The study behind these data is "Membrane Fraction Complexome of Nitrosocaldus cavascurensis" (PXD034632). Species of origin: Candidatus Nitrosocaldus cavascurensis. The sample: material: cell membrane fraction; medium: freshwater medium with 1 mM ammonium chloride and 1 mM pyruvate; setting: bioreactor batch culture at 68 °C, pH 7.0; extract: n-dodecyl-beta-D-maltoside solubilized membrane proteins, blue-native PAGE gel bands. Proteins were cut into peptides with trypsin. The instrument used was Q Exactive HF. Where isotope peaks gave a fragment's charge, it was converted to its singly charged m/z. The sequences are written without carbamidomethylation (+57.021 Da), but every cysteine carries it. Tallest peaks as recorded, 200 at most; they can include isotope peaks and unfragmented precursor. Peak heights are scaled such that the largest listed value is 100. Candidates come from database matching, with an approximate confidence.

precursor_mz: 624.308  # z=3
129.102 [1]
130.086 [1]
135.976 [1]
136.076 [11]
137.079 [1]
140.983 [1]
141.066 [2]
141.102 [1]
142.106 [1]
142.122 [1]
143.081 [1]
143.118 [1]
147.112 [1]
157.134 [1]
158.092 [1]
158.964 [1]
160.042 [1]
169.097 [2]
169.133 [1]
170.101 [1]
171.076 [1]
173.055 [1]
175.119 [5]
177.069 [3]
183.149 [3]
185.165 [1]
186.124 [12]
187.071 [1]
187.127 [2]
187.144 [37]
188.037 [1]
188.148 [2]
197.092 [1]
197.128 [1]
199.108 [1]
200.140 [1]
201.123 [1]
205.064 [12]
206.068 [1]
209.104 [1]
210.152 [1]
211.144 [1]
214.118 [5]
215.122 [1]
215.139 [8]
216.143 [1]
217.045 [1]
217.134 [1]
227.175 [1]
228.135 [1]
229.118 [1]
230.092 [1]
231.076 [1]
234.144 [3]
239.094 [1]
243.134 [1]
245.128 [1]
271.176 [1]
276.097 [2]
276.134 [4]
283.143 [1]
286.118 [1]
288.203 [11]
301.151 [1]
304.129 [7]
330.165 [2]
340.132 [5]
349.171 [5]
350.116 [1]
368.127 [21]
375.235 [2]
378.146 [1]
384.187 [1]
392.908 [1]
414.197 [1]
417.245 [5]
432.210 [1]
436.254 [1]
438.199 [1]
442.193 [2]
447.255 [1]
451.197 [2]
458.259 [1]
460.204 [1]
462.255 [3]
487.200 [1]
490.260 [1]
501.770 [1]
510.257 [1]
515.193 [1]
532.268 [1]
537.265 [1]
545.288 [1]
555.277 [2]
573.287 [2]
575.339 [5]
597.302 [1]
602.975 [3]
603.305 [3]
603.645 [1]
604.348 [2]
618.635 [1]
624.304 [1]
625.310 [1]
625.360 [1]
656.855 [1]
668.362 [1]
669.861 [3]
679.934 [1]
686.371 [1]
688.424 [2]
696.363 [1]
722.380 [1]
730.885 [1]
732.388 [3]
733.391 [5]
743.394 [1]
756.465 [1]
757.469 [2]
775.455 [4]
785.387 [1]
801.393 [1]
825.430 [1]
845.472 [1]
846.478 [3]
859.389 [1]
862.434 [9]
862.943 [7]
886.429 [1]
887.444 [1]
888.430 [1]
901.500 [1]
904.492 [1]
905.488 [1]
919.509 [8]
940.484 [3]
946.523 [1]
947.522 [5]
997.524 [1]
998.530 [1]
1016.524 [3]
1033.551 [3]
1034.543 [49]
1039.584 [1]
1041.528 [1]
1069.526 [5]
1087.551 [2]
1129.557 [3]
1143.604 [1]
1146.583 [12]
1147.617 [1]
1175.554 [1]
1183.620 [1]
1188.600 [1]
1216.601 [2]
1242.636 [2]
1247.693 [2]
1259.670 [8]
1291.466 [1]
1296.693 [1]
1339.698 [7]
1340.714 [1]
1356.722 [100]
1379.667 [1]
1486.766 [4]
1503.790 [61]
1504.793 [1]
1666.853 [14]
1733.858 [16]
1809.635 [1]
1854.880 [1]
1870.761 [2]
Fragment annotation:
* 175.119 = y1 +R
* 288.203 = y2 +L
* 417.245 = y3 +E
* 532.268 = y4 +D
* 501.770 = y8(2+)
* 545.288 = y9(2+) +S
* 1146.583 = y10 +G
* 1259.670 = y11 +L
* 1356.722 = y12 +P
* 1503.790 = y13 +F
* 1666.853 = y14 +Y
* 862.434 = y15(2+) +G
* 205.064 = b2 +M(+15.99)G
* 368.127 = b3 +Y
* 515.193 = b4 +F
* 158.092 = y1-NH3
* 271.176 = y2-NH3
* 785.387 = y6-NH3
* 886.429 = y7-NH3
* 1129.557 = y10-NH3
* 1242.636 = y11-NH3
* 1339.698 = y12-NH3
* 669.861 = y12-H2O(2+)
* 1486.766 = y13-NH3
* 743.394 = y13-H2O(2+)
* 141.066 = b2-CH4SO
* 304.129 = b3-CH4SO
* 350.116 = b3-H2O
* 451.197 = b4-CH4SO
* 177.069 = a2
* 340.132 = a3
* 487.200 = a4
* 602.975 = precursor-CH4SO(3+)
* 618.635 = precursor-NH3(3+)
* 624.304 = precursor(3+)
* 183.149 = PL-CO internal
* 201.123 = VT internal
* 211.144 = PL internal
* 215.139 = EL-CO internal
* 217.134 = FP-CO internal
* 243.134 = EL internal
* 245.128 = FP internal
* 136.076 = immonium Y
* 137.079 = immonium Y isotope
* 206.068 = b2 isotope
* 216.143 = EL-CO internal isotope
* 603.305 = precursor-CH4SO(3+) isotope
* 603.645 = precursor-CH4SO(3+) 2nd isotope
* 862.943 = y15(2+) isotope
* 1504.793 = y13 isotope
Match: M(+15.99)GYFPLGSVTNRDELR (confident)
Formula: C81H127N23O26S; Share of listed intensity explained: 56%; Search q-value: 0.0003; Species: Candidatus Nitrosocaldus; Order taken from the database: V9-R12